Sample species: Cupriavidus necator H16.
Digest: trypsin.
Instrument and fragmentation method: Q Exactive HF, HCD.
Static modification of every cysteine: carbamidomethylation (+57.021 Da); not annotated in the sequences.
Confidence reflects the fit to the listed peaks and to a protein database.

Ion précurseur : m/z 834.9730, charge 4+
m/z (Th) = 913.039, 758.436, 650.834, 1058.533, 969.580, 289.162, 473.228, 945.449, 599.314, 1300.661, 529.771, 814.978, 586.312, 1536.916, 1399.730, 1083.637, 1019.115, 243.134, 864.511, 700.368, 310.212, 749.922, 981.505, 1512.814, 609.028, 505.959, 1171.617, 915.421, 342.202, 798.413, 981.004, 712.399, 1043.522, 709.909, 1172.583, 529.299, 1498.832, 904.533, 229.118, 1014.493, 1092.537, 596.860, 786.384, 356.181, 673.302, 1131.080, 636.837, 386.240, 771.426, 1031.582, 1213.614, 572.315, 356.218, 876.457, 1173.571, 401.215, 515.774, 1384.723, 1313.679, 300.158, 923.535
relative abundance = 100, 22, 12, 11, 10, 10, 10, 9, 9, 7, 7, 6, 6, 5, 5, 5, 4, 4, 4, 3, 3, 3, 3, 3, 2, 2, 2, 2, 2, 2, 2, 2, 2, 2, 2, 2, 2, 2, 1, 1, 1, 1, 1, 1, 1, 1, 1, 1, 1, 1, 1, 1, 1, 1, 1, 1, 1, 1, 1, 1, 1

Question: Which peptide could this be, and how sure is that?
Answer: SGIKPEWM(+15.99)ILEVLPVLPPELRPLVPLDGGR - 0.99

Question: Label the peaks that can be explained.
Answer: 913.039 = y17 2+; 758.436 = y14 2+; 650.834 = b11 2+; 1058.533 = b9; 969.580 = y18 2+; 289.162 = y3; 473.228 = b8 2+; 945.449 = b8; 1300.661 = b11; 529.771 = b9 2+; 814.978 = y15 2+; 586.312 = b10 2+; 1399.730 = b12; 1083.637 = y20 2+; 1019.115 = y19 2+; 243.134 = internal-LE; 864.511 = y16 2+; 700.368 = b12 2+; 310.212 = internal-VLP; 749.922 = y14-NH3 2+; 1512.814 = b13; 609.028 = y17 3+; 505.959 = y14 3+; 1171.617 = b10; 342.202 = internal-LEV; 798.413 = b7; 709.909 = y13 2+; 1498.832 = y14-NH3; 904.533 = y17-NH3 2+; 229.118 = internal-EV; 596.860 = y11 2+; 786.384 = internal-PEWM(+15.99)IL; 673.302 = internal-PEWM(+15.99)I; 386.240 = b4; 356.218 = internal-ILE; 923.535 = y9

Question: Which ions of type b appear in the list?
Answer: b4, b7, b8, b9, b10, b11, b12 and b13.